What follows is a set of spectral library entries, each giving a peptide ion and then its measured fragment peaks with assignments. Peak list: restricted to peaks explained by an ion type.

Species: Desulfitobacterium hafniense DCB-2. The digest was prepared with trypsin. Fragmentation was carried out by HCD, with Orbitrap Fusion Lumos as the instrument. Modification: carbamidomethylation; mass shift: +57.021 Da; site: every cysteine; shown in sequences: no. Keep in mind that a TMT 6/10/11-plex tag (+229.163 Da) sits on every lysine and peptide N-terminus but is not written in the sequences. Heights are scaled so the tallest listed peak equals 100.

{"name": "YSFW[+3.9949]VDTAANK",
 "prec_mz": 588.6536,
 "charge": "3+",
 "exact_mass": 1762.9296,
 "x": [120.08, 136.08, 230.17, 365.24, 376.28, 393.24, 462.26, 480.27, 490.32, 561.36, 599.34, 627.34, 632.40, 733.44, 789.42, 817.41, 848.47, 916.48, 1031.51],
 "height": [32, 9, 100, 12, 57, 39, 10, 57, 69, 77, 14, 45, 28, 14, 8, 70, 14, 12, 19],
 "annotation": ["immonium F", "immonium Y", "intact tag", "a1", "y1", "b1", "b2-18", "b2", "y2", "y3", "a3", "b3", "y4", "y5", "a4", "b4", "y6", "b5", "b6"]}
Confidence: 0.90

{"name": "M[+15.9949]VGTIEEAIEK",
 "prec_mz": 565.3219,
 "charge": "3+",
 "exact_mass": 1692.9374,
 "x": [102.06, 173.09, 187.14, 201.09, 215.14, 230.17, 231.10, 241.08, 243.13, 259.09, 312.12, 330.13, 358.27, 376.28, 377.21, 412.28, 469.30, 476.28, 487.31, 505.32, 533.30, 570.35, 606.35, 616.34, 618.41, 634.35, 683.43, 689.44, 719.44, 729.42, 747.43, 800.48, 812.48, 818.49, 848.48, 876.47, 941.52, 947.53, 977.52, 1005.52, 1012.56, 1076.55],
 "height": [16, 2, 2, 2, 4, 17, 3, 10, 7, 15, 2, 2, 2, 48, 8, 3, 5, 7, 12, 100, 10, 15, 4, 19, 37, 50, 10, 18, 6, 6, 32, 3, 16, 8, 2, 26, 14, 4, 2, 14, 7, 9],
 "annotation": ["immonium E", "int EA-28", "int TI-28", "int EA", "int TI", "intact tag", "int EE-28", "int EE-18", "int IE", "int EE", "int EEA-18", "int EEA", "y1-18", "y1", "b1", "b2-64", "b3-64", "b2", "y2-18", "y2", "b3", "b4-64", "a4", "b4-18", "y3", "b4", "b5-64", "y4", "a5", "b5-18", "b5", "y5-18", "b6-64", "y5", "a6", "b6", "b7-64", "y6", "a7", "b7", "b8-64", "b8"]}
Confidence: 0.99